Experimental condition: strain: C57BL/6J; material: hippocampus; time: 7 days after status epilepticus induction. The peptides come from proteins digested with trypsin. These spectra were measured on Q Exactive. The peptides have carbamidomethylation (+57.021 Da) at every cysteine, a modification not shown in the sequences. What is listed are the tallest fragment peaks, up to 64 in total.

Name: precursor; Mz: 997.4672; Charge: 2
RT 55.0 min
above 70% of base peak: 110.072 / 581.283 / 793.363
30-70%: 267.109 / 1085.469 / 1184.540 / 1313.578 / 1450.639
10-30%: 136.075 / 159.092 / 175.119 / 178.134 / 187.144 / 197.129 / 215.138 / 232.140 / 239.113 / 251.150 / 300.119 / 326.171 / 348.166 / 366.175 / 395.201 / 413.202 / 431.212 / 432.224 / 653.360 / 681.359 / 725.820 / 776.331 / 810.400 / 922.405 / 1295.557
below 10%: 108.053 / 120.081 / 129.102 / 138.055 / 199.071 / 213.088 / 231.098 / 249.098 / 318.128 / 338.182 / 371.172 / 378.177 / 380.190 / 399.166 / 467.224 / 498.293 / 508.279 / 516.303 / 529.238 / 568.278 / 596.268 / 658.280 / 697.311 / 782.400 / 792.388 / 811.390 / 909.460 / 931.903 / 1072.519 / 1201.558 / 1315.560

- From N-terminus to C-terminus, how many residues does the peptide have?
  Residue count: 16.

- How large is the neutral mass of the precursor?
  Taking the proton mass 1.00728 off the m/z and then multiplying by 2 gives 1992.920 Da.

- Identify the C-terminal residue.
  Arginine, R.

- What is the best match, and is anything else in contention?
  * LTESLHEVYEPDWYGR (99%)

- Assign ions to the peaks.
  175.119,y1+
232.140,y2+
395.201,y3+
581.283,y4+
793.363,y6+
922.405,y7+
1085.469,y8+
1184.540,y9+
1313.578,y10+
1450.639,y11+
725.820,y11++
215.138,b2+
431.212,b4+
681.359,b6+
810.400,b7+
909.460,b8+
1072.519,b9+
1201.558,b10+
378.177,y3-NH3+
776.331,y6-NH3+
1295.557,y10-H2O+
197.129,b2-H2O+
326.171,b3-H2O+
413.202,b4-H2O+
792.388,b7-H2O+
187.144,a2+
653.360,a6+
782.400,a7+
213.088,int PD
231.098,int TE
239.113,int HE-CO
249.098,int HE-H2O
251.150,int LH
267.109,int HE
300.119,int TES-H2O
318.128,int TES
338.182,int SLH
348.166,int HEV-H2O
366.175,int HEV
380.190,int LHE
399.166,int PDW
467.224,int ESLH
529.238,int HEVY
110.072,imm H
136.075,imm Y
159.092,imm W